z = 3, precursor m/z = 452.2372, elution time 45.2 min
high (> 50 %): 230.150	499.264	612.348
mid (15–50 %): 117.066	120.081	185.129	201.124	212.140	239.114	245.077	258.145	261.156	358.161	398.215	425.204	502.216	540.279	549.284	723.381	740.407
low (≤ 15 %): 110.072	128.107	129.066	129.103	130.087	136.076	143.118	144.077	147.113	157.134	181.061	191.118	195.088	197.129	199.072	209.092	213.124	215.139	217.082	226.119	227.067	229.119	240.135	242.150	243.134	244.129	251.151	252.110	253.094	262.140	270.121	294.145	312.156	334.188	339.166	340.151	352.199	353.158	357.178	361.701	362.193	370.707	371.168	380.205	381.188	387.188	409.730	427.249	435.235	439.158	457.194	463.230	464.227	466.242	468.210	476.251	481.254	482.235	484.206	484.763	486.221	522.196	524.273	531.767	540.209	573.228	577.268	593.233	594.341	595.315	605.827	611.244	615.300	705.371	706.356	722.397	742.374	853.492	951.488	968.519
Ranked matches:
1) (cam)-SLEDLQLTHNK (strong)
Modified residues: carbamidomethylation on the N-terminus
Molecular formula: C57H95N17O21
Precursor mass error: +0.7 ppm
Cleavages seen: 10 of 10
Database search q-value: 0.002
Source protein: Lumican (LUM, P51884)
Species: Homo sapiens
Neutral mass: 1353.690 Da
Explained peaks: 110.072 = immonium H, 117.066 = a_1+, 129.103 = y_1-H2O+, 130.087 = y_1-NH3+, 147.113 = y_1+, 197.129 = int. LT-H2O, 201.124 = int. DL-CO, 215.139 = int. LT, 217.082 = int. ED-CO, 227.067 = int. ED-H2O, 229.119 = int. DL, 230.150 = a_2+, 239.114 = int. TH, 240.135 = b_2-H2O+, 242.150 = int. LQ, 243.134 = int. LE, 244.129 = y_2-NH3+, 245.077 = int. ED, 252.110 = int. HN, 258.145 = b_2+, 261.156 = y_2+, 334.188 = int. LTH-H2O, 340.151 = int. LED-H2O, 352.199 = int. LTH, 353.158 = int. THN, 357.178 = int. DLQ, 358.161 = int. LED, 361.701 = y_6-H2O++, 362.193 = y_6-NH3++, 370.707 = y_6++, 380.205 = y_3-H2O+, 381.188 = y_3-NH3+, 387.188 = b_3+, 398.215 = y_3+, 427.249 = y_7++, 466.242 = int. LTHN, 476.251 = y_8-NH3++, 481.254 = y_4-H2O+, 482.235 = y_4-NH3+, 484.206 = b_4-H2O+, 484.763 = y_8++, 486.221 = int. EDLQ, 499.264 = y_4+, 502.216 = b_4+, 540.279 = y_9-H2O++, 549.284 = y_9++, 594.341 = y_5-H2O+, 605.827 = y_10++, 612.348 = y_5+, 615.300 = b_5+, 722.397 = y_6-H2O+, 723.381 = y_6-NH3+, 740.407 = y_6+, 853.492 = y_7+, 951.488 = y_8-NH3+, 968.519 = y_8+

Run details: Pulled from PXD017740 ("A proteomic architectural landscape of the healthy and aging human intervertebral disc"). The sample was taken from Homo sapiens. Sample details: material: intervertebral disc; extract: 4M guanidine hydrochloride extract, tryptic peptides; fraction: high pH reversed-phase fraction 2. The peptides result from digestion with trypsin. Acquisition: HCD on Orbitrap Fusion Lumos.